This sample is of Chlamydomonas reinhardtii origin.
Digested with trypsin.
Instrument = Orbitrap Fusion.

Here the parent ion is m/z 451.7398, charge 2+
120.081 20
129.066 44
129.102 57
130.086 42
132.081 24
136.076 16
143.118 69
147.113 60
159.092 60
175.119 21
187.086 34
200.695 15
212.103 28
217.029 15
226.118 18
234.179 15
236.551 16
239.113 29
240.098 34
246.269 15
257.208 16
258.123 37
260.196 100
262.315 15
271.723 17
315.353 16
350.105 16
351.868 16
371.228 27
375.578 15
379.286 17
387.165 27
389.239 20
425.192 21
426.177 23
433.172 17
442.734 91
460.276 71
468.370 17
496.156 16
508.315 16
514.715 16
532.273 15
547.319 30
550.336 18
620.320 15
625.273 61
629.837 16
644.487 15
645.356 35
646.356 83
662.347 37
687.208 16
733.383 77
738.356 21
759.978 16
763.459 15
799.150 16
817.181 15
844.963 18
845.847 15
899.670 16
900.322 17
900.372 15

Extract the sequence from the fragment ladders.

At charge 2+, a precursor m/z of 451.7398 gives a neutral mass of 901.465 Da.

y ions: C-terminus first, starting mass water plus a proton (19.018):
y1 147.113: +128.095 = K
y2 260.196: +113.083 = L/I
y3 389.239: +129.043 = E
y4 460.276: +71.037 = A
y5 646.356: +186.080 = W
MH+ exceeds the last y ion by 256.12, corresponding to a mass that would fit Q + Q

Combined: <gap 256.12>WAELK. These steps give only the mass of each gap. Any L could be I.

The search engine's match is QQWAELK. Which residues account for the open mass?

Gap 256.12 -> QQ (256.117)
The whole peptide comes to 901.466 Da, against 901.465 measured.

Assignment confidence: 0.99
Marked peaks:
- y1-H2O, 129.102
- y1-NH3, 130.086
- y1, 147.113
- imm. W, 159.092
- b2-H2O, 239.113
- b2-NH3, 240.098
- int WA, 258.123
- y2, 260.196
- y3-H2O, 371.228
- int WAE, 387.165
- y3, 389.239
- b3-H2O, 425.192
- b3-NH3, 426.177
- parent-H2O++, 442.734
- y4, 460.276
- b5-H2O, 625.273
- y5, 646.356
- b6-H2O, 738.356